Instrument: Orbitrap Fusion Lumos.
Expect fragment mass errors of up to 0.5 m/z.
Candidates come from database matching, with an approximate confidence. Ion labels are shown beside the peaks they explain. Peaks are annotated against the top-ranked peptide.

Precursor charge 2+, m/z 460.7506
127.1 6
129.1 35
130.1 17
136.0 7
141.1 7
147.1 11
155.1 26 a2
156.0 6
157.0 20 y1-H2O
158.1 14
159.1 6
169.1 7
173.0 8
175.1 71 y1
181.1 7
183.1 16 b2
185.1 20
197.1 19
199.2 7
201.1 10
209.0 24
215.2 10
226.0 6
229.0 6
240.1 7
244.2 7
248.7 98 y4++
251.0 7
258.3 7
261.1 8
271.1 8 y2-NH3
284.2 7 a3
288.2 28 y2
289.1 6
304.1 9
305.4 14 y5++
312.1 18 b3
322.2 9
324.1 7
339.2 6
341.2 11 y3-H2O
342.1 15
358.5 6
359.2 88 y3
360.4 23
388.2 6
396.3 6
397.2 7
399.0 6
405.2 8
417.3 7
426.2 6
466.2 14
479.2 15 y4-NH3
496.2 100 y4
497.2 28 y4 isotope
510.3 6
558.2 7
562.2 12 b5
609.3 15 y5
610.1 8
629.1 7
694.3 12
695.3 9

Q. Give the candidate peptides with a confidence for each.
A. [Dehydrated]-EAEIHALR
Probability: 99%
Lower-ranked matches: none close

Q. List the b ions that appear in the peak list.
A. b2, b3 and b5.

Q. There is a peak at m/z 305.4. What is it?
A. The ion observed at m/z 305.4 is y5++. It represents the last 5 residues (IHALR), charge 2+.

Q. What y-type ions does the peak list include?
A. y1, y2, y3, y4 and y5.